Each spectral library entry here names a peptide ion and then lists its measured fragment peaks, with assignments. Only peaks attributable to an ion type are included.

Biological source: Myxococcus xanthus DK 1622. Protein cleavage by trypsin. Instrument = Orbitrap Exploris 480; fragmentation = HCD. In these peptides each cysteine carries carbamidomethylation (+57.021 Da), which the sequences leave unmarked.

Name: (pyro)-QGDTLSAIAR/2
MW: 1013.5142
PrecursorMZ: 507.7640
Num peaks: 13
284.088 6 b3
357.139 7 a4
359.241 15 y3
367.125 33 b4-H2O
385.135 38 b4
430.278 23 y4
480.209 8 b5-H2O
499.303 12 y5-H2O
517.310 100 y5
567.240 4 b6-H2O
612.388 5 y6-H2O
630.396 22 y6
731.438 4 y7
Probability correct: 99%